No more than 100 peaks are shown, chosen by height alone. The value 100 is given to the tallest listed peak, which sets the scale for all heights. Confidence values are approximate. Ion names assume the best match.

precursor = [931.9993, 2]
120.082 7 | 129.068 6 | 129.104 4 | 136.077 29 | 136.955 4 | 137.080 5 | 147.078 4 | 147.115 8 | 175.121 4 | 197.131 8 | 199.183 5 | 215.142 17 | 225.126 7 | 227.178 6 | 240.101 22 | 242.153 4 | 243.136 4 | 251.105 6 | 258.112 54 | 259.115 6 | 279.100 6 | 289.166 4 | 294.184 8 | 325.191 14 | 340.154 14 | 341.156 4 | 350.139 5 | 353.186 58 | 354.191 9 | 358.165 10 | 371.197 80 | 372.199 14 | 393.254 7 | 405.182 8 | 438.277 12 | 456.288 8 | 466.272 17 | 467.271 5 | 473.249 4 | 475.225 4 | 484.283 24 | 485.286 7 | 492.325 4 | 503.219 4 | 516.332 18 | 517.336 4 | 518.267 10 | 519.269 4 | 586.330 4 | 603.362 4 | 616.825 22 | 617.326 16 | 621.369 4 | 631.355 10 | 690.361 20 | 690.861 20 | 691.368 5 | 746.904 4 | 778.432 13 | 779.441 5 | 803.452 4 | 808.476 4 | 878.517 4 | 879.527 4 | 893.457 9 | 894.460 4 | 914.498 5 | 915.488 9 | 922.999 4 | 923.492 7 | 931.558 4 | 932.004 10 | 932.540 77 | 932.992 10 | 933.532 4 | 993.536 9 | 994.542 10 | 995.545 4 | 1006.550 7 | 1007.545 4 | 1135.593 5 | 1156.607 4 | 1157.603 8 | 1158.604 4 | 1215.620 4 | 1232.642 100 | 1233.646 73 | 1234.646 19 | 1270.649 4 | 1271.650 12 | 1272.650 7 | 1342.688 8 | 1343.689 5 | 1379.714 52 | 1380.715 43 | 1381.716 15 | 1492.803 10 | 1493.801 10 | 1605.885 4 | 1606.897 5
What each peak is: {"175.121": "y1", "289.166": "y2", "516.332": "y4", "778.432": "y6", "893.457": "y7", "1006.550": "y8", "1135.593": "y9", "616.825": "y10(2+)", "1379.714": "y11", "690.361": "y11(2+)", "1492.803": "y12", "746.904": "y12(2+)", "1605.885": "y13", "803.452": "y13(2+)", "258.112": "b2", "371.197": "b3", "484.283": "b4", "631.355": "b5", "1232.642": "b10", "1215.620": "y10-NH3", "240.101": "b2-H2O", "353.186": "b3-H2O", "466.272": "b4-H2O", "456.288": "a4", "603.362": "a5", "922.999": "p-H2O(2+)", "923.492": "p-NH3(2+)", "932.004": "p(2+)", "199.183": "LI-CO internal", "227.178": "LI internal", "242.153": "QL internal", "120.082": "immonium F", "259.115": "b2 isotope", "354.191": "b3-H2O isotope", "372.199": "b3 isotope", "467.271": "b4-H2O isotope", "485.286": "b4 isotope", "517.336": "y4 isotope", "617.326": "y10(2+) isotope", "690.861": "y11(2+) isotope", "691.368": "y11(2+) 2nd isotope", "779.441": "y6 isotope", "894.460": "y7 isotope", "1007.545": "y8 isotope", "1233.646": "b10 isotope", "1234.646": "b10 2nd isotope", "1380.715": "y11 isotope", "1381.716": "y11 2nd isotope", "1493.801": "y12 isotope", "1606.897": "y13 isotope"}
Peptide: EQLIFPEIDFDKVNR
Estimated confidence: 99%
Not ruled out: none found
Chemical formula: C85H131N21O26
Theoretical neutral mass: 1861.9574 Da
Precursor error: +14.3 ppm
Share of listed intensity explained: 67%
Protein: Large ribosomal subunit protein uL5 (rplE, A0AB35G0G1)
Neutral mass: 1861.984 Da
Likely interfering peptide: EIDYANYDASVEVVFK, charge 2, m/z 931.46; its peaks: y1 147.115, b2 243.136, y2 294.184, b3 358.165, y3 393.254, y4 492.325, y5 621.369, y9 993.536, y10 1156.607, y11 1270.649

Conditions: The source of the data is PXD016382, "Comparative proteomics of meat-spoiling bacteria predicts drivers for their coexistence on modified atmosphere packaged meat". The sample: material: bacterial cells; medium: meat simulation medium; time: exponential growth phase. The proteins underwent trypsin digestion. Peptides were fragmented with HCD and the spectra were recorded on Q Exactive HF-X.